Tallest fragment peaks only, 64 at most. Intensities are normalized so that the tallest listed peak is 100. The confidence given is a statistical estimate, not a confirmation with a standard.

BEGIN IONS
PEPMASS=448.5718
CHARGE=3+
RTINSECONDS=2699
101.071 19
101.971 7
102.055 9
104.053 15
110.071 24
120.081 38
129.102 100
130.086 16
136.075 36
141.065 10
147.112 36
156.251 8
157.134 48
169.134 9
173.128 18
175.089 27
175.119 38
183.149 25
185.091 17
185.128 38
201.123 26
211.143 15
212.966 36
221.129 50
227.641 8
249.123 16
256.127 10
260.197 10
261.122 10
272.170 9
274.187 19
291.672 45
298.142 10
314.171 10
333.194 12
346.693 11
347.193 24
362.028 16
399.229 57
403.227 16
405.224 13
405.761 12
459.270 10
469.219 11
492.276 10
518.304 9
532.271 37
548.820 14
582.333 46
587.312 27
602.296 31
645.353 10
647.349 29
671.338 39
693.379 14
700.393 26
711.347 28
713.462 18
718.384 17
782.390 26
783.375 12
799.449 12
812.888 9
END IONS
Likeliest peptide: KALC(+71.04)DPLEEVR
Probability: 0.90
Elemental formula: C57H98N16O19S
Calculated monoisotopic mass: 1342.6915 Da
Precursor mass error: +1.5 ppm
Explained intensity: 11%
Cleavages seen: 6 of 10
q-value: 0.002
Observed mass: 1342.694 Da
Residues the ladder does not order: K1-D5
Annotated peaks:
175.119  y1
274.187  y2
403.227  y3
532.271  y4
645.353  y5
602.296  b5
102.055  imm E

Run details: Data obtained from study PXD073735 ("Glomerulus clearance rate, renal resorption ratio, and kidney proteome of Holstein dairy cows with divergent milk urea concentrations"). Species of origin: Bos taurus. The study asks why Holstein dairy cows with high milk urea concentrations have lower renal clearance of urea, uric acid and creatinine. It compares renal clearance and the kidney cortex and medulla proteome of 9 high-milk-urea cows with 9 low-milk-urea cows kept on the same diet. Conditions of this sample: strain: German Holstein; material: kidney cortex and medulla; medium: total mixed ration, 15% crude protein. The peptides come from proteins digested with trypsin. Analysis was carried out on Q Exactive HF.